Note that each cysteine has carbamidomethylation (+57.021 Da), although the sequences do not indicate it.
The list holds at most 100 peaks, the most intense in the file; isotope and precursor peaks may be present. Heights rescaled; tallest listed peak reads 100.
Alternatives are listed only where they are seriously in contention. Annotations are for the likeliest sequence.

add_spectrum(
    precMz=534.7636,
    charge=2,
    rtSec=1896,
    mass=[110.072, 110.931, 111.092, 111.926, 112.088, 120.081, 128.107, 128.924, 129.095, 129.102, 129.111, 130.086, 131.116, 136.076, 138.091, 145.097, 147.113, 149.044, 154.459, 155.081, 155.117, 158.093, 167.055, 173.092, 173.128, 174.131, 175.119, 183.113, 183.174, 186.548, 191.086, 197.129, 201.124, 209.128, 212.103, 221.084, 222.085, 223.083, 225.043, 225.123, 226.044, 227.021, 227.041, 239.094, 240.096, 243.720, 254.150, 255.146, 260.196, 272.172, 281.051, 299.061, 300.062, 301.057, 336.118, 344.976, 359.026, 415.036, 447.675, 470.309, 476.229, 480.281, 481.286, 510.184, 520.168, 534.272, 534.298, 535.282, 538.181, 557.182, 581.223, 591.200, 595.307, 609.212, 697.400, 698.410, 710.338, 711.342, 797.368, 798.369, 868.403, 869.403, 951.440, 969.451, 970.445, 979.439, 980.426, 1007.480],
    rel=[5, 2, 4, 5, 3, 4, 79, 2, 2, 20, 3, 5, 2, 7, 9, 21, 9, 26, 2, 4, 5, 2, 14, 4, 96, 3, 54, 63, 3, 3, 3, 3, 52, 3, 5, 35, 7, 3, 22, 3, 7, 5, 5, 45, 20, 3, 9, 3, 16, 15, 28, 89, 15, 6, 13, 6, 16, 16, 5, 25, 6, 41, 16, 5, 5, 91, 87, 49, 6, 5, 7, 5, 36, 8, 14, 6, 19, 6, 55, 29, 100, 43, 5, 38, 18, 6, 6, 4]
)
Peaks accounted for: y1 at 147.113; y2 at 260.196; y4 at 480.281; y5 at 595.307; y6 at 710.338; y7 at 797.368; y8 at 868.403; y9 at 969.451; b2 at 201.124; y1-H2O at 129.102; y1-NH3 at 130.086; y9-H2O at 951.440; y9-H2O++ at 476.229; b2-H2O at 183.113; b3-H2O at 254.150; a2 at 173.128; int TA-CO at 145.097; int TA-H2O at 155.081; int TA at 173.092; int DGY at 336.118; Imm-Y at 136.076; a2 iso1 at 174.131; y4 iso1 at 481.286; y6 iso1 at 711.342; y7 iso1 at 798.369; y8 iso1 at 869.403; y9 iso1 at 970.445
First choice: VTASDDGYIK, probability 99%
PTMs: none
Formula: C46H73N11O18
Calculated monoisotopic mass: 1067.5135 Da
Bond coverage: 8 of 9
Organism: Homo sapiens

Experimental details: The analysed material came from Homo sapiens. Fragmentation = HCD.